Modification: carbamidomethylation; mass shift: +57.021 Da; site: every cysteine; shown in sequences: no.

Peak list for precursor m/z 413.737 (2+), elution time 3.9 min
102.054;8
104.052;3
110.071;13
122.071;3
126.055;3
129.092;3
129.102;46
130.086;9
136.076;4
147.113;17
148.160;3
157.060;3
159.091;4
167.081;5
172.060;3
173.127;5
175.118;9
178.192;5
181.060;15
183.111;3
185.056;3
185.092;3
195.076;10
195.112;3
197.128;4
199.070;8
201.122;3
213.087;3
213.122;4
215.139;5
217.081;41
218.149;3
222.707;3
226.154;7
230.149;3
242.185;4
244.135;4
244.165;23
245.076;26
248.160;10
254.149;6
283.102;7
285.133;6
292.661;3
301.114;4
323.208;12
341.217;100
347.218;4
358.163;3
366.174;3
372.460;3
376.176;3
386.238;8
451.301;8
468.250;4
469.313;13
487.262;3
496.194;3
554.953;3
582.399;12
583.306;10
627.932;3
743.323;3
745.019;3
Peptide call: DELKPPK 0.99
Mods: none | Formula: C37H63N9O12 | Theoretical neutral mass: 825.4596 Da | Matched intensity: 63% | Bonds covered: 5 of 6 | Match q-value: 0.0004 | Observed mass: 825.459 Da | Order not fixed by the main ion series: D1-E2
Explained peaks: 147.113 y1 | 244.165 y2 | 341.217 y3 | 469.313 y4 | 582.399 y5 | 245.076 b2 | 358.163 b3 | 583.306 b5 | 129.102 y1-H2O | 130.086 y1-NH3 | 226.154 y2-H2O | 323.208 y3-H2O | 451.301 y4-H2O | 347.218 y6-H2O^2 | 468.250 b4-H2O | 217.081 a2 | 195.112 PP internal | 242.185 LK internal | 102.054 immonium E

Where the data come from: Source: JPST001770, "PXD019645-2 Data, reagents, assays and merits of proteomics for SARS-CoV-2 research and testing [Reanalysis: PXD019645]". Proteins were digested with trypsin. Which instrument? Orbitrap Fusion Lumos.